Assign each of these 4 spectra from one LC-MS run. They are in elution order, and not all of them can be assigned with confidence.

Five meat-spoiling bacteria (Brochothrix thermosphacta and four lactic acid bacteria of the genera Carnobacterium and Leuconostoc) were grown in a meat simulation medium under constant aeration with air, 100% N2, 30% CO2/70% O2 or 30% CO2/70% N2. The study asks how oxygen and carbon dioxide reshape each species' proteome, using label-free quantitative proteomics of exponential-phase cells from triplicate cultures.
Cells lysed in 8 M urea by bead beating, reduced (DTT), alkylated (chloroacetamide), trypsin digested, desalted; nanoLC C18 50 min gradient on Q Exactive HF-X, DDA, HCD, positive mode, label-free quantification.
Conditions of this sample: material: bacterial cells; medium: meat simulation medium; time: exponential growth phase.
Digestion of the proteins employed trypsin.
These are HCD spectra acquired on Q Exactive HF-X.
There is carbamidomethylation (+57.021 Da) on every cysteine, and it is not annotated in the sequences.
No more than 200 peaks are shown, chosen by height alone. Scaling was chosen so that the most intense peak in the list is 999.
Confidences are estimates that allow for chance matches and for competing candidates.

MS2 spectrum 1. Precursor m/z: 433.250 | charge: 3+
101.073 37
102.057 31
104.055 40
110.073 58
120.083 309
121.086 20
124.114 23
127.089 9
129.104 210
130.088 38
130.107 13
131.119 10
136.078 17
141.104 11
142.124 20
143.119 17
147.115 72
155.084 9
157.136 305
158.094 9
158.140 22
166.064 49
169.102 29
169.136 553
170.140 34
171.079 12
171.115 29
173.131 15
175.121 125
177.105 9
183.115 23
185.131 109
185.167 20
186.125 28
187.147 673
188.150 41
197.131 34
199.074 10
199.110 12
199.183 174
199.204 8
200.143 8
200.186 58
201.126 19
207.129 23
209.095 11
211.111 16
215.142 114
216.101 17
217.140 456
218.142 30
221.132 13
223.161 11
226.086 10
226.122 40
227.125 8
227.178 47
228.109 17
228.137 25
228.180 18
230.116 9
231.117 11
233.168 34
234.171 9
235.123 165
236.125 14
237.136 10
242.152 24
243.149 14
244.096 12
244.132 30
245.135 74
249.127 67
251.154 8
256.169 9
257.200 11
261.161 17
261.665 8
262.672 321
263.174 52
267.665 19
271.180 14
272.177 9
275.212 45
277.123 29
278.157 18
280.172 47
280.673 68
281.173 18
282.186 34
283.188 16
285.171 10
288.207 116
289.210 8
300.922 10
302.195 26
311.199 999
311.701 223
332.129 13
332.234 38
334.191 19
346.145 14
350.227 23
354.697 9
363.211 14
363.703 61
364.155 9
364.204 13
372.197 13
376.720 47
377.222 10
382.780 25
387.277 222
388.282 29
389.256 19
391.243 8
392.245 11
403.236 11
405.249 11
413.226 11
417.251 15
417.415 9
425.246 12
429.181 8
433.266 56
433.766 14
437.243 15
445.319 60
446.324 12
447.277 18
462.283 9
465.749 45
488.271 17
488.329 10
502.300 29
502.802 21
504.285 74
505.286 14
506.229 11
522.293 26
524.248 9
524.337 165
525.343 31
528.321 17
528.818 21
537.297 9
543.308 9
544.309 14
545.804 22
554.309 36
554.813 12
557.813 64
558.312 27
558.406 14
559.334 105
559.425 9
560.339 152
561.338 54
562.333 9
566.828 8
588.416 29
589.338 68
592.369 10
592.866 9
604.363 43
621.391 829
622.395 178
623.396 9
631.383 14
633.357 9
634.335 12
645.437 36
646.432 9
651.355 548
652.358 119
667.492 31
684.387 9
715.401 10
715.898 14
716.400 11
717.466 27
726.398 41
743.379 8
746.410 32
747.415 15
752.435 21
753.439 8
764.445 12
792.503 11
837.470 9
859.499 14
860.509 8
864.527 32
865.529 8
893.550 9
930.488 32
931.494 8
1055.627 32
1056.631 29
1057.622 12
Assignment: FEQTFSILGKK
Estimated probability: 90%
Assigned peaks:
  101.073 imm(Q)
  102.057 imm(E)
  120.083 imm(F)
  121.086 imm(F) 13C
  129.104 y(1)-H2O
  130.088 y(1)-NH3
  130.107 y(1)-H2O 13C
  147.115 y(1)
  223.161 y(4)(2+)
  249.127 a(2)
  257.200 y(2)-H2O
  275.212 y(2)
  277.123 b(2)
  332.234 y(3)
  445.319 y(4)
  446.324 y(4) 13C
  506.229 b(4)
  558.406 y(5)
  566.828 y(10)-H2O(2+)
  645.437 y(6)
  792.503 y(7)
  893.550 y(8)
Likely co-fragmented peptide: AIALGFHSVVER (3+), giving y(1) 175.121, b(2) 185.131, b(3) 256.169, y(3) 403.236, y(5) 589.338, y(6) 726.398, y(8) 930.488

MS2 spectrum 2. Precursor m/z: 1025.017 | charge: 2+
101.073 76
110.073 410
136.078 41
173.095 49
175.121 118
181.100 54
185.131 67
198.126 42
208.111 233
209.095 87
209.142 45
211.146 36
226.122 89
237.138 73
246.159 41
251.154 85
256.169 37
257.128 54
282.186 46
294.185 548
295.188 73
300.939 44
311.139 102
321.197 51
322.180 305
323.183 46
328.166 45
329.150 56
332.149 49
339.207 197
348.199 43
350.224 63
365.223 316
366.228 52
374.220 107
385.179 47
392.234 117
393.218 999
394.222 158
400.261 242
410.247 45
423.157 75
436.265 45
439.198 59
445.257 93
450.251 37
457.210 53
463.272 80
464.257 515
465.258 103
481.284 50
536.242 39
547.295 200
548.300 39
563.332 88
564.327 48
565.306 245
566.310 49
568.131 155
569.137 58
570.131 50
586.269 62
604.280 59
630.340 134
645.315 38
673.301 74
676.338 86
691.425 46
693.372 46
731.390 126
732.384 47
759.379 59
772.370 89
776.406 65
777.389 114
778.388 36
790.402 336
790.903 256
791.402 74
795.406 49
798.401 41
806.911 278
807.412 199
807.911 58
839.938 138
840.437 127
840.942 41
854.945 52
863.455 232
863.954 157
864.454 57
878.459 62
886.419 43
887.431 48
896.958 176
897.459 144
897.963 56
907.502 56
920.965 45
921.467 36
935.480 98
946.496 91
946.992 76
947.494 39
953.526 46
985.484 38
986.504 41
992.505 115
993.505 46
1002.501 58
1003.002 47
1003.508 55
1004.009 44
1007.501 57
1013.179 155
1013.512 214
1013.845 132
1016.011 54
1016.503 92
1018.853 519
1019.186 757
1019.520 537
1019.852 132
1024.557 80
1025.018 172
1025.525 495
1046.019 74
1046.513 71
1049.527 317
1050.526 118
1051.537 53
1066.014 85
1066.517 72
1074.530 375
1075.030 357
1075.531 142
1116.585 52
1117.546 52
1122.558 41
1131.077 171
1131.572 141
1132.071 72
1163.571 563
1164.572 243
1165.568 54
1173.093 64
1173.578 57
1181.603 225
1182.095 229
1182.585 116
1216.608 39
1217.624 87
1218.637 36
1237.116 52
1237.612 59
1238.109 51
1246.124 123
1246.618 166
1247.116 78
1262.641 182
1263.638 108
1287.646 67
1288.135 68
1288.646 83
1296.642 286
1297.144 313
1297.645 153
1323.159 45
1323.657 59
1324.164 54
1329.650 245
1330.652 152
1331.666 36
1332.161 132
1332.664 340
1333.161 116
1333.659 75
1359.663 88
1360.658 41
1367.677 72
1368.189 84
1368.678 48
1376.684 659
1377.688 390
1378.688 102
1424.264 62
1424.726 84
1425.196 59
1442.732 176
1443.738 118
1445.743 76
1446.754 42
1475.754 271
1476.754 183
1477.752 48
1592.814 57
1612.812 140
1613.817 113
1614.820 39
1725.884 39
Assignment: EAQQFIDTYFDKYPGVK
Estimated probability: 90%
Assigned peaks:
  101.073 imm(Q)
  136.078 imm(Y)
  173.095 a(2)
  311.139 b(3)-H2O
  329.150 b(3)
  400.261 y(4)
  439.198 b(4)-H2O
  457.210 b(4)
  563.332 y(5)
  586.269 b(5)-H2O
  604.280 b(5)
  691.425 y(6)
  953.526 y(8)
  1016.011 p-H2O(2+)
  1016.503 p-NH3(2+)
  1025.018 p(2+)
  1116.585 y(9)
  1217.624 y(10)
  1218.637 y(10) 13C
  1332.664 y(11)
  1333.659 y(11) 13C
  1445.743 y(12)
  1446.754 y(12) 13C
  1592.814 y(13)
Likely co-fragmented peptide: QPLAATETLGSYDIHVNVNGGGFTGQAGAAR (3+), giving y(1) 175.121, b(2) 226.122, y(2) 246.159, b(3) 339.207, y(4) 374.220, b(4) 410.247, y(5) 445.257, b(5) 481.284, y(7) 630.340, y(8) 731.390, y(9) 878.459, y(10) 935.480, y(11) 992.505, y(12) 1049.527, y(13) 1163.571, y(14) 1262.641, y(15) 1376.684, y(16) 1475.754, y(17) 1612.812

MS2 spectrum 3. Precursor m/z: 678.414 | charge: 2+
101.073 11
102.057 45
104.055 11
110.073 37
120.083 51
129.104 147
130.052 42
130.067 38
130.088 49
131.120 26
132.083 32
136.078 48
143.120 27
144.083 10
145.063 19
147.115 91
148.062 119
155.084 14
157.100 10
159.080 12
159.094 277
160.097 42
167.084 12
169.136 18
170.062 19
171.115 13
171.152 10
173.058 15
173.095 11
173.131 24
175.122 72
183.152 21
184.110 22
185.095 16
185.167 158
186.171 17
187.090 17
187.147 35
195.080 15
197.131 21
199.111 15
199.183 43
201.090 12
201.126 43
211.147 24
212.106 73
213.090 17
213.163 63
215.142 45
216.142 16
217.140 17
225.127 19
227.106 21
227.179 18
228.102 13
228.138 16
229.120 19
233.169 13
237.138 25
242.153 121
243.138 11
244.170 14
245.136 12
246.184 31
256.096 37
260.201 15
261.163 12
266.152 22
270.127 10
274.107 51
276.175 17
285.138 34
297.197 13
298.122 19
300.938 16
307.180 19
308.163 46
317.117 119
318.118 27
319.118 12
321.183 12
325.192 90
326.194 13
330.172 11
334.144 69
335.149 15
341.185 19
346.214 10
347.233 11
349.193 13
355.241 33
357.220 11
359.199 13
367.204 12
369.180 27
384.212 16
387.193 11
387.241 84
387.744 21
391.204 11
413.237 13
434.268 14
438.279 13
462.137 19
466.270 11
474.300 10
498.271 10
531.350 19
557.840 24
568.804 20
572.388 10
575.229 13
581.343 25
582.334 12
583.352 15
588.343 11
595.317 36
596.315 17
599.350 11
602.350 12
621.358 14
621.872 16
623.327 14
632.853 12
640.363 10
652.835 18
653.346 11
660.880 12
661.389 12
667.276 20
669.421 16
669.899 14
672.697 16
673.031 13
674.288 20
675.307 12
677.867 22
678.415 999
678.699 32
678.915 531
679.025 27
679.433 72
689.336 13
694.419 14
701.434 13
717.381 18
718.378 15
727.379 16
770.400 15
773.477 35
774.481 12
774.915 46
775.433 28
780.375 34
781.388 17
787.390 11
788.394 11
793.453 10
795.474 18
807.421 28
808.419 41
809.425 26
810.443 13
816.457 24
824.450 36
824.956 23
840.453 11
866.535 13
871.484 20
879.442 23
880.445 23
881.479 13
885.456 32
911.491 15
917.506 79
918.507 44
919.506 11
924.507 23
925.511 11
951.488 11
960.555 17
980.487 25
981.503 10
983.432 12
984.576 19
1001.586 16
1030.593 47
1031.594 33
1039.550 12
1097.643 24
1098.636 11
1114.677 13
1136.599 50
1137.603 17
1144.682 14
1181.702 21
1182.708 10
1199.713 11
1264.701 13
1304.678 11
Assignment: LQIIDLESLRR
Estimated probability: 60%
Not ruled out: LQLIDLESLRR (30%)
These differ only by I and L, which have the same mass.
Assigned peaks for the first candidate:
  101.073 imm(Q)
  102.057 imm(E)
  175.122 y(1)
  225.127 b(2)-NH3
  242.153 b(2)
  355.241 b(3)
  387.241 y(6)(2+)
  387.744 y(6)(2+) 13C
  531.350 y(4)
  557.840 y(9)(2+)
  583.352 b(5)
  621.872 y(10)(2+)
  669.899 p-NH3(2+)
  678.415 p(2+)
  678.915 p(2+) 13C
  773.477 y(6)
  774.481 y(6) 13C
  871.484 y(7)-NH3
  1001.586 y(8)
  1097.643 y(9)-NH3
  1114.677 y(9)
  1181.702 b(10)
  1182.708 b(10) 13C

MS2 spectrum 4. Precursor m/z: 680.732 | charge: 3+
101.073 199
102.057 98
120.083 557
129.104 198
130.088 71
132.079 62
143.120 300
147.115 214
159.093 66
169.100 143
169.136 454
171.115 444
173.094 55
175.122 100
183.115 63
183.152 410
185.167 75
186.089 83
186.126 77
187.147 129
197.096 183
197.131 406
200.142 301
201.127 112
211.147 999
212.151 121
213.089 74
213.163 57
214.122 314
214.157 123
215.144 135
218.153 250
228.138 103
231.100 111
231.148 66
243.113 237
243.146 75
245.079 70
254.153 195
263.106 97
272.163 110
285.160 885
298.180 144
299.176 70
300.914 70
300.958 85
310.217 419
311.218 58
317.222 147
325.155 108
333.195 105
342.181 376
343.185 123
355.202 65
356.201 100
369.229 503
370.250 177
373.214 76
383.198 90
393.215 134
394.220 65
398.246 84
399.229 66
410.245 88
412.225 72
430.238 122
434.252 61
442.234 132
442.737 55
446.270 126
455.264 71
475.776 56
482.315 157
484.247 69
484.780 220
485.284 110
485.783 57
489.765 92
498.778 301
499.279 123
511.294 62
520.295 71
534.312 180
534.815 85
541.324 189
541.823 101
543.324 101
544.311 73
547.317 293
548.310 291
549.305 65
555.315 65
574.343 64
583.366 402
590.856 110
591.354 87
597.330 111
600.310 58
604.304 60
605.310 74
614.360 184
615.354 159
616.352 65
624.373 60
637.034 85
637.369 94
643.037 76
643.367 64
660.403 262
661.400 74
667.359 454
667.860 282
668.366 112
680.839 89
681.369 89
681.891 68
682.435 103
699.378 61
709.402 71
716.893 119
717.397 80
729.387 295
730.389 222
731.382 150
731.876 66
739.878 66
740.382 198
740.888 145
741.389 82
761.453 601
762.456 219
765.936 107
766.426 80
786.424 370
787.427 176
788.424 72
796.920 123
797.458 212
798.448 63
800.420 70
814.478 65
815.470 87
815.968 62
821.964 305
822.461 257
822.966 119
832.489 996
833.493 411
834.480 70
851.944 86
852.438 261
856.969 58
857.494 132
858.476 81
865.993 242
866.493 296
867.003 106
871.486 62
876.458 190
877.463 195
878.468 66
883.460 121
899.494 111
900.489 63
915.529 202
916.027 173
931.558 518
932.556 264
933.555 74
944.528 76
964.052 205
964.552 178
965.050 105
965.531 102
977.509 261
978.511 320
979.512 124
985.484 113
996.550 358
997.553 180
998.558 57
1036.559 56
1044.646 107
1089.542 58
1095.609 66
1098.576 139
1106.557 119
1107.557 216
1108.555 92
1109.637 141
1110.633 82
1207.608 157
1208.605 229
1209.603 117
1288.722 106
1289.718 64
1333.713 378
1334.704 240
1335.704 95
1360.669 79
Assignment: IPVTVNKDEIVATLTEVAK
Estimated probability: 99%
Assigned peaks:
  102.057 imm(E)
  129.104 y(1)-H2O
  130.088 y(1)-NH3
  147.115 y(1)
  183.152 a(2)
  200.142 y(2)-H2O
  201.127 y(2)-NH3
  211.147 b(2)
  212.151 b(2) 13C
  218.153 y(2)
  254.153 internal VAT-H2O
  272.163 internal VAT
  298.180 internal PVT
  310.217 b(3)
  311.218 b(3) 13C
  317.222 y(3)
  446.270 y(4)
  498.778 b(9)(2+)
  499.279 b(9)(2+) 13C
  511.294 internal PVTVN
  547.317 y(5)
  643.037 y(18)(3+)
  643.367 y(18)(3+) 13C
  660.403 y(6)
  661.400 y(6) 13C
  761.453 y(7)
  762.456 y(7) 13C
  765.936 y(14)(2+)
  814.478 y(8)-H2O
  815.470 y(15)(2+)
  815.968 y(15)(2+) 13C
  832.489 y(8)
  833.493 y(8) 13C
  865.993 y(16)(2+)
  866.493 y(16)(2+) 13C
  867.003 y(16)(2+) 13C2
  915.529 y(17)(2+)
  916.027 y(17)(2+) 13C
  931.558 y(9)
  932.556 y(9) 13C
  933.555 y(9) 13C2
  964.052 y(18)(2+)
  964.552 y(18)(2+) 13C
  965.050 y(18)(2+) 13C2
  996.550 b(9)
  997.553 b(9) 13C
  998.558 b(9) 13C2
  1044.646 y(10)
  1109.637 b(10)
  1110.633 b(10) 13C
  1288.722 y(12)
  1289.718 y(12) 13C
Likely co-fragmented peptide: LGFGVTHSEGLFDVTIPPR (3+), giving b(2) 171.115, y(1) 175.122, y(3) 369.229, y(4) 482.315, y(5) 583.366, y(6) 682.435, y(7) 797.458, y(8) 944.528, b(10) 985.484, b(11) 1098.576, b(13) 1360.669